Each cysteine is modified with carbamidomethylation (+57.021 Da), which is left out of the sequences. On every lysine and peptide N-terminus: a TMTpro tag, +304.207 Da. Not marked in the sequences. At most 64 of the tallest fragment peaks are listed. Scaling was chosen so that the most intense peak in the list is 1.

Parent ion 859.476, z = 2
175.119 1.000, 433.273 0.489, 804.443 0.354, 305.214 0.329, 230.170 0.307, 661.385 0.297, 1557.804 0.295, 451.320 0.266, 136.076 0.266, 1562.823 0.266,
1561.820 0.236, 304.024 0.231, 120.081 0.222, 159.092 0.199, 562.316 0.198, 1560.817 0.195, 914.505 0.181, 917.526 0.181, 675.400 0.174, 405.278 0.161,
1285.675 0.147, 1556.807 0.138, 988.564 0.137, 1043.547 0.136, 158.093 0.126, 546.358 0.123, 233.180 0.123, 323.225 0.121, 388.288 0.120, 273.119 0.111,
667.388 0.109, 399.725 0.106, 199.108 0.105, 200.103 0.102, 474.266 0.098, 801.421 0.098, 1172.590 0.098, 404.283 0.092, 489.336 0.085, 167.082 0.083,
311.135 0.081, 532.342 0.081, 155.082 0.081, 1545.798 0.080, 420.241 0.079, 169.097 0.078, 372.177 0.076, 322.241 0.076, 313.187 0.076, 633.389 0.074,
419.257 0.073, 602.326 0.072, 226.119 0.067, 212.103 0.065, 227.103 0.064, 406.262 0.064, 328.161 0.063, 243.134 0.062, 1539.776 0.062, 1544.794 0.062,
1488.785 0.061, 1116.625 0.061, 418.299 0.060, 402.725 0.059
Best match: QLEELAQQAIDR
Assignment confidence: confident, 99%
Modifications: only the fixed ones; Chemical formula: C67[13C]7H125N19[15N]2O25; Monoisotopic mass: 1716.9331 Da; Intensity explained: 44%; Bonds covered: 9 of 11; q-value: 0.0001; Protein match: Glutathione synthetase (Gss, P46413); Position in protein: 14-25
Fragment assignments: 175.119 -> y1 | 433.273 -> b1 | 804.443 -> b4 | 305.214 -> tag ion | 914.505 -> y8 | 917.526 -> b5 | 675.400 -> b3 | 405.278 -> a1 | 1285.675 -> y11 | 988.564 -> b6 | 1043.547 -> y9 | 158.093 -> y1-NH3 | 546.358 -> b2 | 273.119 -> y2-NH3 | 474.266 -> y4 | 801.421 -> y7 | 1172.590 -> y10 | 372.177 -> internal LEE | 313.187 -> internal LAQ | 602.326 -> y5 | 328.161 -> internal AQQ | 1116.625 -> b7

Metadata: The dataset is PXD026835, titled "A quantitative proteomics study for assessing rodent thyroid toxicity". The sample comes from Rattus norvegicus. Tissue lysed in RIPA buffer with inhibitors; SP3 digestion with trypsin; TMTpro 16-plex labelling; two fractions; nano-LC (UltiMate 3000, NanoMate ESI) on Q Exactive HF, top-15 data-dependent acquisition. Sample details: strain: Wistar (RjHan:WI), male; material: liver; fraction: 2. The peptides come from proteins digested with trypsin. How were the spectra acquired? On Q Exactive HF, using HCD.